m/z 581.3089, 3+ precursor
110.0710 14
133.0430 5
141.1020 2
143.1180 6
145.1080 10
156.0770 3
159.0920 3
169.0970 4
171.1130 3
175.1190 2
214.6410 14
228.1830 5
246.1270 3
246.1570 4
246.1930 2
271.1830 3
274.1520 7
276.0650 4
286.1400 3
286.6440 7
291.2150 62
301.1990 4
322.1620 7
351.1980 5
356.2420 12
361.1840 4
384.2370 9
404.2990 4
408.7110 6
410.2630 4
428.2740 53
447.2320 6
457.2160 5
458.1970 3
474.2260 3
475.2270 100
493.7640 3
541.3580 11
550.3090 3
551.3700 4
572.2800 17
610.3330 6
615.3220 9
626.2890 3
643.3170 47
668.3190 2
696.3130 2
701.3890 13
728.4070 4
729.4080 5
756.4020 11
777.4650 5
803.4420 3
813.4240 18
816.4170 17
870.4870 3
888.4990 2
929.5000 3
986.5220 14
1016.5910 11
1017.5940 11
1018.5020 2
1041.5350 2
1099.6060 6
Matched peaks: 475.2270 [b3]; 291.2150 [y1]; 428.2740 [y2]; 643.3170 [b5]; 813.4240 [b7]; 572.2800 [b4]; 816.4170 [y5]; 986.5220 [y7]; 110.0710 [H immonium]; 214.6410 [y2++]; 701.3890 [y4]; 541.3580 [y3]; 756.4020 [b6]; 145.1080 [whole tag]; 615.3220 [a5]; 274.1520 [b1]; 143.1180 [int(LG-CO)]; 447.2320 [a3]; 408.7110 [y5++]; 1099.6060 [y8]; 457.2160 [b3-H2O]; 351.1980 [y4++]; 133.0430 [C(cam) immonium]; 169.0970 [int(PA)]; 410.2630 [y2-H2O]; 246.1570 [a1]; 276.0650 [int(DC(+57.02))]; 728.4070 [a6]; 361.1840 [b2]; 171.1130 [int(LG)]; 286.1400 [int(GID)]; 493.7640 [y7++]; 271.1830 [y3++]; 550.3090 [y8++]; 929.5000 [y6]; 458.1970 [b3-NH3]; 626.2890 [b5-NH3]; 1041.5350 [b9]; 141.1020 [int(PA-CO)]
Call: (+144.10)-ESNPALGIDC(+57.02)LHK(+144.10) [0.99]
Mods: an iTRAQ 4-plex tag on the N-terminus, carbamidomethylation on C10 and an iTRAQ 4-plex tag on K13 | Formula: C69[13C]6H124N20[15N]2O23S | Precursor error: -1.4 ppm | Share of listed intensity explained: 81% | Taxon: Mus musculus | Neutral mass: 1740.905 Da

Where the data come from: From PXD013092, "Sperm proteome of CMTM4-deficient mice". Sample organism: Mus musculus. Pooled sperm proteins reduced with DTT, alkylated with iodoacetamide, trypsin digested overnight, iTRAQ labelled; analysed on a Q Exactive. Recorded for this sample: material: sperm; itraq mix: Cmtm4 knockout and wild type. The digesting enzyme was trypsin. The spectra were recorded on Q Exactive.